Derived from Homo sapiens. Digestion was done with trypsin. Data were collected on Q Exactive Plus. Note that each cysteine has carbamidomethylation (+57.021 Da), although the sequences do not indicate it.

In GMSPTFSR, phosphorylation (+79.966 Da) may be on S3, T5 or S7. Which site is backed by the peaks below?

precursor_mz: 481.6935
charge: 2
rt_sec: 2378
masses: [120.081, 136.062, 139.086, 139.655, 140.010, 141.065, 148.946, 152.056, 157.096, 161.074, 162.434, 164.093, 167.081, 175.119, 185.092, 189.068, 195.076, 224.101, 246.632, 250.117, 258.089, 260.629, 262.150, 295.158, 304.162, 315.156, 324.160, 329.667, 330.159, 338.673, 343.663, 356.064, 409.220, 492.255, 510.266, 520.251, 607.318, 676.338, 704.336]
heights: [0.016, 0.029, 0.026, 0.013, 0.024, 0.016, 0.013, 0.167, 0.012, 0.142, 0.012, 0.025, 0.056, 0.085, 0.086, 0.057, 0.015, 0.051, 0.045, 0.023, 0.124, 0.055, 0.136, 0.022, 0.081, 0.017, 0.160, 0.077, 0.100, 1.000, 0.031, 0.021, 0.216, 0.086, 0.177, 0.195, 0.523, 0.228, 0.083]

S3 accounts for y5(2+) at 304.162, y4 at 510.266 and y5 at 607.318, which T5 cannot do. S3, not S7, is consistent with y3 at 409.220, y4 at 510.266 and y5 at 607.318. The modification resides on S3; written in full, GMS(ph)PTFSR.

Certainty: 0.99
Marked peaks:
* 175.119 = y1
* 262.150 = y2
* 409.220 = y3
* 510.266 = y4
* 607.318 = y5
* 304.162 = y5(2+)
* 189.068 = b2
* 356.064 = b3
* 492.255 = y4-H2O
* 246.632 = y4-H2O(2+)
* 295.158 = y5-H2O(2+)
* 676.338 = y6-H3PO4
* 338.673 = y6-H3PO4(2+)
* 258.089 = b3-H3PO4
* 161.074 = a2
* 120.081 = immonium F